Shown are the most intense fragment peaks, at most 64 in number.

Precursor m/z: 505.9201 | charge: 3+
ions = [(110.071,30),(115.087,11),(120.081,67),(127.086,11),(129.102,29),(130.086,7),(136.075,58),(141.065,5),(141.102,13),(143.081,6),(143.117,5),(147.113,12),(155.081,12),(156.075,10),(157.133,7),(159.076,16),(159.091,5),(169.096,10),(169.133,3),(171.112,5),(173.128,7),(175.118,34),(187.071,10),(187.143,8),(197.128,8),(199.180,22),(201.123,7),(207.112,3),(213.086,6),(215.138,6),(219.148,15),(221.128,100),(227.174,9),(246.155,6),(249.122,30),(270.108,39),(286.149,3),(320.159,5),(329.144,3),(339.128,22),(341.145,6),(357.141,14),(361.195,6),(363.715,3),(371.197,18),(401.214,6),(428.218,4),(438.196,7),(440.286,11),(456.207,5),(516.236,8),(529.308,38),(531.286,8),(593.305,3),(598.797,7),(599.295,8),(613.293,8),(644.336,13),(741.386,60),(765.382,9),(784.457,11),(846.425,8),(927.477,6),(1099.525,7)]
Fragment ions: 147.113: y1 +K; 529.308: y4 +ERP; 644.336: y5 +D; 741.386: y6 +P; 371.197: y6²⁺; 1099.525: y10; 598.797: y11²⁺ +P; 249.122: b2 +TF; 320.159: b3 +A; 129.102: y1-H2O; 130.086: y1-NH3; 221.128: a2; 270.108: internal PGD; 341.145: internal APGD; 357.141: internal PGDS; 456.207: internal PGDSV; 120.081: immonium F; 599.295: y11²⁺+i
ID: TFAPGDSVPDERPK
Reliability: 0.99
Not ruled out: n/a
Explained intensity: 49% | Protein: Uncharacterized protein (PANT1444_LOCUS10770, A0A7S0EMK1) | Position in protein: 127-140 | Organism: Phaeocystis antarctica | Neutral mass: 1514.738 Da | Residues whose order the peaks leave open: T1-F2, G5-V8, E11-P13

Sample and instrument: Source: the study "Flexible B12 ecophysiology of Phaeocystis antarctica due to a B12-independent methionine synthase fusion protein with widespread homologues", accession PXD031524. Sample origin: Phaeocystis antarctica. Proteolysis: trypsin. Instrument = Q Exactive.